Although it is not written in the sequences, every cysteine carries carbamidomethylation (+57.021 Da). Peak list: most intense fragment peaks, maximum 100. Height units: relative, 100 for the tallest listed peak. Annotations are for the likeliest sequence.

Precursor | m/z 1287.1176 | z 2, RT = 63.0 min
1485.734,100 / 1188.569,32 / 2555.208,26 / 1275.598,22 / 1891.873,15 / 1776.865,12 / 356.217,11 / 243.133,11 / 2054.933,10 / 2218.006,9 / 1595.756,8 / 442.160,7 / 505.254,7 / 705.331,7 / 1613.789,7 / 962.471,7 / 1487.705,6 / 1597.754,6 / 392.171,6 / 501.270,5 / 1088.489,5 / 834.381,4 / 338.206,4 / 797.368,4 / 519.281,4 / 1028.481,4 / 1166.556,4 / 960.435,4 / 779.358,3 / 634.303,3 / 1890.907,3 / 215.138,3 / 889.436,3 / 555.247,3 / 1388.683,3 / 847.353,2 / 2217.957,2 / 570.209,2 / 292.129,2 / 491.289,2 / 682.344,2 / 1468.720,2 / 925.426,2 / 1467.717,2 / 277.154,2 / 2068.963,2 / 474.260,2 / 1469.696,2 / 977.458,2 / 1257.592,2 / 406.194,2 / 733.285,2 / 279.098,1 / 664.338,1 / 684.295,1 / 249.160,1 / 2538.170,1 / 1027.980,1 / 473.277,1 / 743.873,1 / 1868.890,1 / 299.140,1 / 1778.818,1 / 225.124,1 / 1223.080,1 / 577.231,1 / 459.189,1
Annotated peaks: y3 at 392.171 | y4 at 505.254 | y5 at 634.303 | y6 at 705.331 | y7 at 834.381 | y8 at 962.471 | y10 at 1188.569 | y11 at 1275.598 | y12 at 1388.683 | y13 at 1485.734 | y14 at 1613.789 | y15 at 1776.865 | y16 at 1891.873 | y17 at 2054.933 | y17++ at 1027.980 | y18 at 2218.006 | b2 at 243.133 | b3 at 356.217 | b4 at 519.281 | b5 at 682.344 | b6 at 797.368 | b7 at 960.435 | b8 at 1088.489 | b15 at 1868.890 | b17 at 2068.963 | y11-H2O at 1257.592 | y13-H2O at 1467.717 | y13-NH3 at 1468.720 | b2-H2O at 225.124 | b3-H2O at 338.206 | b4-H2O at 501.270 | b5-H2O at 664.338 | b6-H2O at 779.358 | a2 at 215.138 | a4 at 491.289 | int LY-CO at 249.160 | int LY at 277.154 | int YD at 279.098 | int YQ at 292.129 | int YYD at 442.160 | int LYYD at 555.247
Proposed peptide: ELLYYDYQPLSPEKEAEIGCR, very strong
Mods: only the fixed ones; Explained intensity: 79%; Bond coverage: 16 of 20; From protein: Formate dehydrogenase (SMACR_02657, A0A8S9A2M9); Position in protein: 264-284; Neutral mass: 2572.221 Da

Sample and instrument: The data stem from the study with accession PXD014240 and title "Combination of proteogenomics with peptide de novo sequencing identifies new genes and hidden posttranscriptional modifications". Sample species: Sordaria macrospora. The protease used was trypsin.